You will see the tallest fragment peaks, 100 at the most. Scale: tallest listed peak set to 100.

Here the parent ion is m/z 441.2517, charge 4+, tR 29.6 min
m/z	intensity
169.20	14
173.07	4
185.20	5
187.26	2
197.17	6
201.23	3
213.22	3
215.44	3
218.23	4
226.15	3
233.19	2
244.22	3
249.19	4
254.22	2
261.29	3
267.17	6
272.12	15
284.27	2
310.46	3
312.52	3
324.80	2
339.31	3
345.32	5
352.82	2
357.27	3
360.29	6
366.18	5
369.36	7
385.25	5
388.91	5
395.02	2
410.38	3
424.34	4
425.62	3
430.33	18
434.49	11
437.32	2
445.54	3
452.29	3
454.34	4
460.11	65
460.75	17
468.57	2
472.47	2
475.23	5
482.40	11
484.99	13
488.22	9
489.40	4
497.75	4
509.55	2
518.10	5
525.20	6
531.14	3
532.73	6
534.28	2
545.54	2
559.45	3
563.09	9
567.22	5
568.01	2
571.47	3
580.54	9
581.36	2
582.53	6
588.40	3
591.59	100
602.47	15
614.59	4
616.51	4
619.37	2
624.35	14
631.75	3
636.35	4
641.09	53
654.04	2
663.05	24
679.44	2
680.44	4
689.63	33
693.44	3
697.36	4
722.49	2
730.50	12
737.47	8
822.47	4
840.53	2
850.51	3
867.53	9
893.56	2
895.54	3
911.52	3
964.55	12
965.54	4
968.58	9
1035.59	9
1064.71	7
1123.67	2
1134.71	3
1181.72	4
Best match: GDVLPVGGVTHKIEAAAK
Chance of being right: 99%
Not ruled out: none found
Mods: none
Elemental formula: C78H132N22O24
Mass error: -0.4 ppm
Matched intensity: 50%
Bonds covered: 12 of 17
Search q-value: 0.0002
Precursor neutral mass: 1760.978 Da
Residues the ladder does not order: G1-D2, G8-V9, I13-E14, A17-K18
Peak identities: 218.23 -> y2 +AK; 360.29 -> y4 +AA; 602.47 -> y6 +IE; 730.50 -> y7 +K; 867.53 -> y8 +H; 434.49 -> y8 2+; 968.58 -> y9 +T; 484.99 -> y9 2+; 563.09 -> y11 2+ +GV; 1181.72 -> y12 +G; 591.59 -> y12 2+; 641.09 -> y13 2+ +V; 689.63 -> y14 2+ +P; 460.11 -> y14 3+; 173.07 -> b2 +GD; 272.12 -> b3 +V; 385.25 -> b4 +L; 482.40 -> b5 +P; 895.54 -> b10; 850.51 -> y8-NH3

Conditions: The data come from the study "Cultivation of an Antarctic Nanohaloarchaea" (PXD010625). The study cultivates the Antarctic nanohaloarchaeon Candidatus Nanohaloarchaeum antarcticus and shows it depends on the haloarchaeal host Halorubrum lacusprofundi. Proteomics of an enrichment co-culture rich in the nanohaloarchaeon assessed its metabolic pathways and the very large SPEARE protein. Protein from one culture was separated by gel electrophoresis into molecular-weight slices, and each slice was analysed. Enzymatic digestion was performed using trypsin. Instrument used: Orbitrap Fusion Lumos. The fragment scans are low resolution (about ±0.5 m/z).